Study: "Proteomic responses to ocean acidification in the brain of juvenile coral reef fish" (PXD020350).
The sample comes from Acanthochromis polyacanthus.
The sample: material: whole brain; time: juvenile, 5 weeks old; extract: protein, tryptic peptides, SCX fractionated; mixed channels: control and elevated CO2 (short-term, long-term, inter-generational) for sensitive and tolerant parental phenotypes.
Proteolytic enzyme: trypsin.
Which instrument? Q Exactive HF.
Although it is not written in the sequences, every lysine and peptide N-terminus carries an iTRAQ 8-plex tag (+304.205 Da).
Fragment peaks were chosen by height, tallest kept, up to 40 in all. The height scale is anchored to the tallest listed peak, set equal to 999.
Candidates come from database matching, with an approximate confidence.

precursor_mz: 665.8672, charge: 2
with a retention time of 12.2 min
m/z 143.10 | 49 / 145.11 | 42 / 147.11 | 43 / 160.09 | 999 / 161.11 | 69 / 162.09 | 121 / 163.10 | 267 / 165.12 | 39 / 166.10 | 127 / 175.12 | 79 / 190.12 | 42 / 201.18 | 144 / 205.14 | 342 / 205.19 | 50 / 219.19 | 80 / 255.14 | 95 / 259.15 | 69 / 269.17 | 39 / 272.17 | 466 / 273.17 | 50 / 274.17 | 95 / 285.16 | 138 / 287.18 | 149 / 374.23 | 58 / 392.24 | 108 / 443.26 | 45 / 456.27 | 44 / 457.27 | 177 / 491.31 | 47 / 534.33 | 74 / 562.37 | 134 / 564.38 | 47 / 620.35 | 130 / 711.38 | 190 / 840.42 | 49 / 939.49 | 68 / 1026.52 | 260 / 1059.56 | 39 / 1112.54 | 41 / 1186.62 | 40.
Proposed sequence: SVEPAAAEPR
ID confidence: 0.99
Molecular formula: C50[13C]7H95N16[15N]O19
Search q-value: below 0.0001
Neutral mass: 1329.720 Da
Assignments:
| m/z | ion |
|---|---|
| 175.12 | y1 |
| 272.17 | y2 |
| 711.38 | y7 |
| 840.42 | y8 |
| 939.49 | y9 |
| 392.24 | b1 |
| 491.31 | b2 |
| 620.35 | b3 |
| 1059.56 | b8 |
| 255.14 | y2-NH3 |